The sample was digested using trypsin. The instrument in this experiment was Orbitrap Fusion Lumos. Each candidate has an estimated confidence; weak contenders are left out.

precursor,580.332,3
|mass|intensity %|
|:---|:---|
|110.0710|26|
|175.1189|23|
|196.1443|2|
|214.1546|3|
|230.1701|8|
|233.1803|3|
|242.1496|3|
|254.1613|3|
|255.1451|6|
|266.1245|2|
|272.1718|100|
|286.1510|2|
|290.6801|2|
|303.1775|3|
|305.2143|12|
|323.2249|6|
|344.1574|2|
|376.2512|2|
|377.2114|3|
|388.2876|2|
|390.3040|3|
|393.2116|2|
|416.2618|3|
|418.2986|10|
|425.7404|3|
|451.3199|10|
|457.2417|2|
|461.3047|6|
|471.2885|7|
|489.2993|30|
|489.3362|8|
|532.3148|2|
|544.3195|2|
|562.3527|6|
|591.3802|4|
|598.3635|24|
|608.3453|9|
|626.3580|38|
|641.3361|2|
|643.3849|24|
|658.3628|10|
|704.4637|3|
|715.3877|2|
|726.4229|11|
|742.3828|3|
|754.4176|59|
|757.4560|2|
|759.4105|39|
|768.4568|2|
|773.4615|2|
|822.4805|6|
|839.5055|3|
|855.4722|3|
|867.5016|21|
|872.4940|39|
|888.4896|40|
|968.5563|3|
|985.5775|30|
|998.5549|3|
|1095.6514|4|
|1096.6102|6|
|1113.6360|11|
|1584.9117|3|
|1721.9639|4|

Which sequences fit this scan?
#1 (+304.21)-PSHQLLTNQLQR: 90%

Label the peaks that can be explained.
y1 (175.1189), y2 (303.1775), y3 (416.2618), y4 (544.3195), y5 (658.3628), y6 (759.4105), y7 (872.4940), y8 (985.5775), y9 (1113.6360), b2 (489.2993), b3 (626.3580), b4 (754.4176), b5 (867.5016), y2-NH3 (286.1510), y5-NH3 (641.3361), y6-NH3 (742.3828), y7-NH3 (855.4722), y8-NH3 (968.5563), y9-NH3 (1096.6102), b2-H2O (471.2885), b3-H2O (608.3453), b5-NH3++ (425.7404), b7-H2O++ (532.3148), a2 (461.3047), a3 (598.3635), a4 (726.4229), a5 (839.5055), QL-CO internal (214.1546), QL internal (242.1496), HQ internal (266.1245), TNQ internal (344.1574), LTNQ internal (457.2417), Imm-H (110.0710), tag ion (305.2143)

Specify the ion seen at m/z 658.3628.
Identity of m/z 658.3628: y5 - the last 5 residues (NQLQR), charge 1+.